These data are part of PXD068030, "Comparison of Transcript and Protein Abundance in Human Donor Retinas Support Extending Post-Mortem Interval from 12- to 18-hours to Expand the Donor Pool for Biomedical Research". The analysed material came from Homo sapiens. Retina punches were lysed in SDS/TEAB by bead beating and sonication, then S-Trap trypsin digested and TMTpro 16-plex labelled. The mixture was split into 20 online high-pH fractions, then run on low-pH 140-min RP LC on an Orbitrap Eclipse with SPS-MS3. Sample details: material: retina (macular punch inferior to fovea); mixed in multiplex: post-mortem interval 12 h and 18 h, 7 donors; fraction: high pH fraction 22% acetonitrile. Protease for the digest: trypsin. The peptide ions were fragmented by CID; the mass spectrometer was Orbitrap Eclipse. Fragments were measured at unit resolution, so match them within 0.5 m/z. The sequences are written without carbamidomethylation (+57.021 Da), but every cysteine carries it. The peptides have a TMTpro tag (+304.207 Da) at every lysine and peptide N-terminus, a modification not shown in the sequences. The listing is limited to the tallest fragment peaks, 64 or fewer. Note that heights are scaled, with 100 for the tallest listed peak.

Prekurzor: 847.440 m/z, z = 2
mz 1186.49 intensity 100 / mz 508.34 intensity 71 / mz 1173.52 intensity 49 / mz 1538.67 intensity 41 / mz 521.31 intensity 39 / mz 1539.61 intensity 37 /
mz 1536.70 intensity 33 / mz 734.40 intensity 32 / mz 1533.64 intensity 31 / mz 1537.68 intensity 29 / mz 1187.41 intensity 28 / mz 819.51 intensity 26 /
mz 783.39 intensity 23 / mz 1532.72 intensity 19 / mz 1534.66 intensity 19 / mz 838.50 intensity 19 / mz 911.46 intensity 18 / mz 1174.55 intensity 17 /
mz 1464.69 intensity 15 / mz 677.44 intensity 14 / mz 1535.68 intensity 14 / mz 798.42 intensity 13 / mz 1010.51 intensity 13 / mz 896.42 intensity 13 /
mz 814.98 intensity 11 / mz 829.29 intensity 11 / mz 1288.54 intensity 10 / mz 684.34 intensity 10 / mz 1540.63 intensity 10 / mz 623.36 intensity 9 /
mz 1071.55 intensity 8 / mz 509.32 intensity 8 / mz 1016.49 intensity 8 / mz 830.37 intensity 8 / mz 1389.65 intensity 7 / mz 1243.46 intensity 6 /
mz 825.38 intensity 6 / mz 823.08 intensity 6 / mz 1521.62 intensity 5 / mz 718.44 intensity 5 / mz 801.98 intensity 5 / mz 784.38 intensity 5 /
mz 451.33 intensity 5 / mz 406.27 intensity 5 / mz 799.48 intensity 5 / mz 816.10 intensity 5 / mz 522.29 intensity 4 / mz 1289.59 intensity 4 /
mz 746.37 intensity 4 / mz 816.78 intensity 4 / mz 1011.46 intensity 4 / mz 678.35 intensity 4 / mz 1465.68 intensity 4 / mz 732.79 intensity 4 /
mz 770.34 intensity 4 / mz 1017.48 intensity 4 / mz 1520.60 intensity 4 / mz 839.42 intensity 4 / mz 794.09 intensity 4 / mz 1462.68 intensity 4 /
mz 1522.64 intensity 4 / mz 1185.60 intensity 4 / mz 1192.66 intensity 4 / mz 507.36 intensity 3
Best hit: TDYNLCN(+0.98)GK
Certainty: confident, 99%
Also possible: n/a
Mods: deamidation on N7
Theoretical neutral mass: 1692.8638 Da
Matched intensity: 52%
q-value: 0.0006
Source protein: Calcium-dependent secretion activator 1 (CADPS, Q9ULU8)
Taxon: Homo sapiens
Observed mass: 1692.865 Da
Interpreted peaks: {"451.33": "y1", "508.34": "y2", "623.36": "y3", "783.39": "y4", "896.42": "y5", "1010.51": "y6", "1173.52": "y7", "1288.54": "y8", "406.27": "b1", "521.31": "b2", "684.34": "b3", "798.42": "b4", "911.46": "b5", "1071.55": "b6", "1186.49": "b7", "1243.46": "b8", "770.34": "a4", "838.50": "parent-H2O++", "509.32": "y2 isotope", "522.29": "b2 isotope", "784.38": "y4 isotope", "799.48": "b4 isotope", "1011.46": "y6 isotope", "1174.55": "y7 isotope", "1187.41": "b7 isotope", "1289.59": "y8 isotope"}